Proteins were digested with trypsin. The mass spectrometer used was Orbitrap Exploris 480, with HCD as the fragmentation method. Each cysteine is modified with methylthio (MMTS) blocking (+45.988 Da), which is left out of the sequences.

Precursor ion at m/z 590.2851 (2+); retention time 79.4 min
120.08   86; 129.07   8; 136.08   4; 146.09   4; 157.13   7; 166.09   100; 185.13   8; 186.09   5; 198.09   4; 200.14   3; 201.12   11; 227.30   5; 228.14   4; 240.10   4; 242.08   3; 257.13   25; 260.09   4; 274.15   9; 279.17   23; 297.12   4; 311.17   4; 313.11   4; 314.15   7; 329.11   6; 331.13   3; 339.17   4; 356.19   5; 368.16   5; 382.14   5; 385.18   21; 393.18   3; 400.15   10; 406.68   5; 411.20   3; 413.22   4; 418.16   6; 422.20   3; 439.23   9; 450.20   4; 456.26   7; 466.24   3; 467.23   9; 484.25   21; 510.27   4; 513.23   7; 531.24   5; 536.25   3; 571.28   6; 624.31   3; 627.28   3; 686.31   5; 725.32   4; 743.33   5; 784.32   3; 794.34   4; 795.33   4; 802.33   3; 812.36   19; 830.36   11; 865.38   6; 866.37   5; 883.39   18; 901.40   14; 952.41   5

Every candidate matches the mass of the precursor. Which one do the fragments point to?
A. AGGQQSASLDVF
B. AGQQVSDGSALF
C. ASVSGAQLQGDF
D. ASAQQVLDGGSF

B
Counting the matched b and y ions gives 4 for A, 11 for B, 1 for C and 1 for D.

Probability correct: 0.99
Fragment matches:
| m/z | ion |
|---|---|
| 166.09 | y1 |
| 120.08 | imm(F) |
| 257.13 | b3 |
| 279.17 | y2 |
| 385.18 | b4 |
| 484.25 | b5 |
| 812.36 | b9-H2O |
| 883.39 | b10-H2O |
| 901.40 | b10 |
| 830.36 | b9 |
| 467.23 | b5-NH3 |
| 185.13 | int AL |
| 129.07 | b2 |
| 157.13 | int AL-CO |
| 456.26 | a5 |
| 314.15 | int GQQ |
| 571.28 | b6 |
| 743.33 | b8 |
| 368.16 | b4-NH3 |
| 356.19 | int QQV |
| 186.09 | int GQ |
| 686.31 | b7 |
| 260.09 | int SDG |
| 725.32 | b8-H2O |
| 228.14 | int QV |
| 413.22 | int GQQV |
| 240.10 | b3-NH3 |
| 242.08 | int SDG-H2O |
| 200.14 | int QV-CO |
| 331.13 | int DGSA |
| 466.24 | b5-H2O |